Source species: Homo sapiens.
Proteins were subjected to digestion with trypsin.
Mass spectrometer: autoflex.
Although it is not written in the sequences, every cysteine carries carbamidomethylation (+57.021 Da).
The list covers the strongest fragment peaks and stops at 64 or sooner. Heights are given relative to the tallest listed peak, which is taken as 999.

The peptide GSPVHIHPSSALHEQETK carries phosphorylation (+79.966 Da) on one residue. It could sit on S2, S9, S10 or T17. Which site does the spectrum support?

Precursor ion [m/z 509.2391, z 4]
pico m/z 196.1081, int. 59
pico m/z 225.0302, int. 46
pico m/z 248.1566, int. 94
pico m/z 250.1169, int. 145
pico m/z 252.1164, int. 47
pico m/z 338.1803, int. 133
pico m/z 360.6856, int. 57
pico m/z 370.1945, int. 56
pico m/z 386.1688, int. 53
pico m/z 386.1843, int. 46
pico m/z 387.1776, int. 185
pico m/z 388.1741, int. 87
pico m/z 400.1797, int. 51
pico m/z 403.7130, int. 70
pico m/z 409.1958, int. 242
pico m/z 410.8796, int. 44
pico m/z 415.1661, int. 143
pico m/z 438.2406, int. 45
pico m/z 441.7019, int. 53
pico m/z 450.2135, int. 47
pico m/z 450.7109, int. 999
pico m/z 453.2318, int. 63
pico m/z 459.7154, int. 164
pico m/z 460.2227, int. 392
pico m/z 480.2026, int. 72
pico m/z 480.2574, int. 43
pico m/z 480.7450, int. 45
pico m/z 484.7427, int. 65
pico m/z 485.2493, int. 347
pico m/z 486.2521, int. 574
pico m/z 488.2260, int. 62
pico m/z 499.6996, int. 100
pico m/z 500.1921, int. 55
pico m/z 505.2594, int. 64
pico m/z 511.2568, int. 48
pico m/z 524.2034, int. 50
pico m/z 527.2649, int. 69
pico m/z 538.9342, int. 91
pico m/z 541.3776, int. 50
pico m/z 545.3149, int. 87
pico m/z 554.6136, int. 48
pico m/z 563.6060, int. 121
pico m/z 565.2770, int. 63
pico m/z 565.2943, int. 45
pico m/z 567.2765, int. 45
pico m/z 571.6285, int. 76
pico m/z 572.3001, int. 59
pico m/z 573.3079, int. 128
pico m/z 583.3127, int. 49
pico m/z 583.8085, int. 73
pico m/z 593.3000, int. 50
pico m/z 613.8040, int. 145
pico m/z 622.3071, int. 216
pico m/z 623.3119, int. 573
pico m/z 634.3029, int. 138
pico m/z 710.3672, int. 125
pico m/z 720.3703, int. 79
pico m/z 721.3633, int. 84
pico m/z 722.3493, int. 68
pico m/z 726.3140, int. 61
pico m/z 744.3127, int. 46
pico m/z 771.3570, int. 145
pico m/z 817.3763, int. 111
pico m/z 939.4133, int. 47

The modification lies on S2, hence GS[Phospho]PVHIHPSSALHEQETK. Compatible with y10^2+ at 565.2770, y15^3+ at 571.6285 and y11^2+ at 613.8040: S2. Not compatible: S9. For y10^2+ at 565.2770, y15^3+ at 571.6285 and y11^2+ at 613.8040, S2 gives a match and placement on S10 gives none. A fit to y11^2+ at 613.8040, y5 at 634.3029 and y6 at 771.3570 is obtained with S2 and not with T17.

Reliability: confident
Peak labels:
b5-H3PO4 460.2227
y11^2+ 613.8040
y6 771.3570
y5 634.3029
b6-H3PO4 573.3079
b7-H3PO4 710.3672
y2 248.1566
y15^3+ 571.6285
parent-H3PO4^4+ 484.7427
y4 505.2594
y10^2+ 565.2770
int. PSSALH 593.3000
b12-H3PO4^2+ 583.3127
b2 225.0302
y6^2+ 386.1843